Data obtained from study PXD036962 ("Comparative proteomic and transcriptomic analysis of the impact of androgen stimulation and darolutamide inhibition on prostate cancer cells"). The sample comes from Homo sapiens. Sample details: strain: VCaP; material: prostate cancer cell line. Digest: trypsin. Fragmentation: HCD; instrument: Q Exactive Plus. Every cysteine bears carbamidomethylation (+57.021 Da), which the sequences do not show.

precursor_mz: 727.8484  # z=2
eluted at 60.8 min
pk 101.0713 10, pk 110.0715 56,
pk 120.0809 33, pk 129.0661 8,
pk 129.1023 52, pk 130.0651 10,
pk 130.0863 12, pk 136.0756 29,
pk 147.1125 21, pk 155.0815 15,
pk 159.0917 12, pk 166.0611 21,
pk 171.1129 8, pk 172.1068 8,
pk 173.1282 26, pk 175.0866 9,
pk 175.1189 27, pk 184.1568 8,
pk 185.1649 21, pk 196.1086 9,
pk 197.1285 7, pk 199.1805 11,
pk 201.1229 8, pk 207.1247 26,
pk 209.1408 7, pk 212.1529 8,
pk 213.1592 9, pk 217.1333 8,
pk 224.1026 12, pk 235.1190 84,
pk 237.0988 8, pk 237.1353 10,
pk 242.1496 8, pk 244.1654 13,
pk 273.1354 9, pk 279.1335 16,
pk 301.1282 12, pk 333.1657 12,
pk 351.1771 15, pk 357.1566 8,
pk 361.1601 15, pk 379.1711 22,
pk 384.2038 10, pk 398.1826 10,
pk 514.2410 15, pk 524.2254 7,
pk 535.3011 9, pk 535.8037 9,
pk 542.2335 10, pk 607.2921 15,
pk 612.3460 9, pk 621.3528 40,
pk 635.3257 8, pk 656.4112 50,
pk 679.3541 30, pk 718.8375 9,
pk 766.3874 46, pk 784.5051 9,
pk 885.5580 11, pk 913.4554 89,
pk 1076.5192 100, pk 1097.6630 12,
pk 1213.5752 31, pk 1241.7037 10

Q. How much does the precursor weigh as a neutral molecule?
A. Mass (neutral) 1453.682 Da, computed as (m/z − 1.00728) × 2.

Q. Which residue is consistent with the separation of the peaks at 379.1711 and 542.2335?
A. The separation is 163.0624, consistent with tyrosine (Y) at residue mass 163.0633.

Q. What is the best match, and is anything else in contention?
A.
#1 GSPHYFSPFRPY	99%

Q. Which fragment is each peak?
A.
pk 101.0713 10 ?, pk 110.0715 56 Imm-H,
pk 120.0809 33 Imm-F, pk 129.0661 8 ?,
pk 129.1023 52 ?, pk 130.0651 10 ?,
pk 130.0863 12 ?, pk 136.0756 29 Imm-Y,
pk 147.1125 21 ?, pk 155.0815 15 ?,
pk 159.0917 12 ?, pk 166.0611 21 ?,
pk 171.1129 8 ?, pk 172.1068 8 ?,
pk 173.1282 26 ?, pk 175.0866 9 ?,
pk 175.1189 27 ?, pk 184.1568 8 ?,
pk 185.1649 21 ?, pk 196.1086 9 ?,
pk 197.1285 7 ?, pk 199.1805 11 ?,
pk 201.1229 8 ?, pk 207.1247 26 int. PH-CO,
pk 209.1408 7 ?, pk 212.1529 8 ?,
pk 213.1592 9 ?, pk 217.1333 8 ?,
pk 224.1026 12 b(3)-H2O, pk 235.1190 84 int. PH,
pk 237.0988 8 ?, pk 237.1353 10 ?,
pk 242.1496 8 ?, pk 244.1654 13 ?,
pk 273.1354 9 int. HY-CO, pk 279.1335 16 y(2),
pk 301.1282 12 int. HY, pk 333.1657 12 ?,
pk 351.1771 15 a(4), pk 357.1566 8 ?,
pk 361.1601 15 b(4)-H2O, pk 379.1711 22 b(4),
pk 384.2038 10 ?, pk 398.1826 10 int. PHY,
pk 514.2410 15 a(5), pk 524.2254 7 b(5)-H2O,
pk 535.3011 9 ?, pk 535.8037 9 ?,
pk 542.2335 10 b(5), pk 607.2921 15 y(9)++,
pk 612.3460 9 ?, pk 621.3528 40 ?,
pk 635.3257 8 ?, pk 656.4112 50 ?,
pk 679.3541 30 y(5), pk 718.8375 9 prec-H2O++,
pk 766.3874 46 y(6), pk 784.5051 9 ?,
pk 885.5580 11 ?, pk 913.4554 89 y(7),
pk 1076.5192 100 y(8), pk 1097.6630 12 ?,
pk 1213.5752 31 y(9), pk 1241.7037 10 ?